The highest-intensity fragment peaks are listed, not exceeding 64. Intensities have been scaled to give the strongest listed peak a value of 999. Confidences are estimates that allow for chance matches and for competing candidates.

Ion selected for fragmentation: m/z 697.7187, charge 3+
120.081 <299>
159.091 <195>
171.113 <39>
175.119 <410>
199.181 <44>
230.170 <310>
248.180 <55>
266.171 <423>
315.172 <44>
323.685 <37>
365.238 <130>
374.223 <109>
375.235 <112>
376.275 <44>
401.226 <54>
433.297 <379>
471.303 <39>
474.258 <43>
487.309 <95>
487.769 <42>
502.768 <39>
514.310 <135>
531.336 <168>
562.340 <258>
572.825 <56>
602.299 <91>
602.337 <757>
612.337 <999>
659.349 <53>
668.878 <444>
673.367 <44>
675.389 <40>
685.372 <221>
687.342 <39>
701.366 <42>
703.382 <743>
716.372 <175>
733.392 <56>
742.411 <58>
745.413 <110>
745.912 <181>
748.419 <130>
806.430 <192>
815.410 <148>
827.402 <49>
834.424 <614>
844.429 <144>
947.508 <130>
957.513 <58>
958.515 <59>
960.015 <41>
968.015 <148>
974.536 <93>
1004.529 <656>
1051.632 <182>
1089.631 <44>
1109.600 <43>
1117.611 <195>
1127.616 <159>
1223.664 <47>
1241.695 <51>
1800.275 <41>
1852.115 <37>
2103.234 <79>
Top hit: [TMT6plex]-GSLDTMLGLLQSDLSRR
How sure: 99%
Mods: a TMT 6/10/11-plex tag on the N-terminus | Formula: C85[13C]4H156N25[15N]O29S | Monoisotopic mass: 2090.1357 Da | Share of listed intensity explained: 59% | Backbone bonds with an ion: 12 of 16 | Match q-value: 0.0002 | Species: Homo sapiens | Precursor neutral mass: 2090.134 Da
Matched peaks: 171.113 is int. LG, 175.119 is y1, 230.170 is cleaved tag, 266.171 is y4 2+, 315.172 is y5-NH3 2+, 323.685 is y5 2+, 374.223 is b2, 401.226 is y3-NH3, 487.309 is b3, 487.769 is y8 2+, 514.310 is y4-NH3, 531.336 is y4, 572.825 is y10 2+, 602.337 is b4, 675.389 is a5, 685.372 is b5-H2O, 703.382 is b5, 716.372 is y6-NH3, 733.392 is y6, 745.413 is y13 2+, 745.912 is y13 2+ isotope, 806.430 is a6, 834.424 is b6, 844.429 is y7-NH3, 947.508 is b7, 957.513 is y8-NH3, 958.515 is y8-NH3 isotope, 974.536 is y8, 1004.529 is b8, 1117.611 is b9, 1127.616 is y10-NH3

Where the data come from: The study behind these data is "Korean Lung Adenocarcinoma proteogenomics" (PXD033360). Material from Homo sapiens was analysed. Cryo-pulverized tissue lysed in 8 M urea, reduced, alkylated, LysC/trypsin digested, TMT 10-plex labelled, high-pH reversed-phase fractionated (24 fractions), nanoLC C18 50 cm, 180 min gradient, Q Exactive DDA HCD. Experimental condition: material: lung tissue; clinical group: never-smoker lung adenocarcinoma without EGFR or ALK alteration; extract: tryptic peptides, high-pH reversed-phase fraction, global proteome; fraction: 21. Proteolysis was carried out with trypsin. Instrument and fragmentation method: Q Exactive, HCD.